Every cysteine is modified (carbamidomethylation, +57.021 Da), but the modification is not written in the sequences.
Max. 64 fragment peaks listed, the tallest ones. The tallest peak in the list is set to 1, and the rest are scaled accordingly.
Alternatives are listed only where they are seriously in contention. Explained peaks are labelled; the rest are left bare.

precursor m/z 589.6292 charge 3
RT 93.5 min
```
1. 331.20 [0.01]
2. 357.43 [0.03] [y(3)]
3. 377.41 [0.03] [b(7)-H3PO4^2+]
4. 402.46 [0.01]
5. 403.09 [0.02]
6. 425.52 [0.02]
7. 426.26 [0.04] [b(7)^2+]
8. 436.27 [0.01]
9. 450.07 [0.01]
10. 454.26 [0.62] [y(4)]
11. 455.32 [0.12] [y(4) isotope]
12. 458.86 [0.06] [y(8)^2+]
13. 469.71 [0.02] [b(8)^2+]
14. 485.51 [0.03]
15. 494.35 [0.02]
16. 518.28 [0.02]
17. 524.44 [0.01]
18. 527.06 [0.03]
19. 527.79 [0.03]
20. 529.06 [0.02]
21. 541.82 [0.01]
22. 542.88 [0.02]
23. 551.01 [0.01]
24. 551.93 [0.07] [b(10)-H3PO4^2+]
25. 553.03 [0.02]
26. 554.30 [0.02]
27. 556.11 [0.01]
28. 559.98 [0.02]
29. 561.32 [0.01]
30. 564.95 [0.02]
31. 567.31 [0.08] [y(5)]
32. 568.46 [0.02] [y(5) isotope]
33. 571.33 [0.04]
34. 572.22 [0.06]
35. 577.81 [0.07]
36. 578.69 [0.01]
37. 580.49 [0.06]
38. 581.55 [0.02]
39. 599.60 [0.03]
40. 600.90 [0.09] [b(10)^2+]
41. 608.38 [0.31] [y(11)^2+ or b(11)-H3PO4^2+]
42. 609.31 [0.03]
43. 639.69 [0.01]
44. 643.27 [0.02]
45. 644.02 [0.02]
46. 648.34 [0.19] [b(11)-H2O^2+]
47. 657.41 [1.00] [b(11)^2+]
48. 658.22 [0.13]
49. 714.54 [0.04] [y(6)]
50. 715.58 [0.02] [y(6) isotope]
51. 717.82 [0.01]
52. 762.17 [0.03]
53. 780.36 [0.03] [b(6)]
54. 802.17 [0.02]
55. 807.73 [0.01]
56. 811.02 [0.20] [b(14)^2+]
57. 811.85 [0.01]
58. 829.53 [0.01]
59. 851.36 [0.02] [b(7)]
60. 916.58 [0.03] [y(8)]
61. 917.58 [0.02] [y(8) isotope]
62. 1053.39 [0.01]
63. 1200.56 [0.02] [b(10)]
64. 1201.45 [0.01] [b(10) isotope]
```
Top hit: RDS(ph)LDLASDFLPPIK
Probability correct: 90%
Other contenders: RDSLDLAS(ph)DFLPPIK (confidence 5%)
These differ only in where the modification sits.
Error: +0.3 ppm
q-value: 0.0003
Taxon: Mus musculus
Observed mass: 1765.866 Da
Residues whose order the peaks leave open: R1-L6, P13-I14

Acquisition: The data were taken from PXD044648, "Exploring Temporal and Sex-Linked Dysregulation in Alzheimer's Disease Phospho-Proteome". Sampled organism(s): Mus musculus. Experimental condition: material: hippocampus; time: 9 months of age; extract: TiO2-enriched phosphopeptides. Peptides were generated by digestion with trypsin. Fragment spectra were generated by CID and measured on LTQ Orbitrap Elite. Low-resolution MS/MS; allow 0.5 m/z on fragment masses.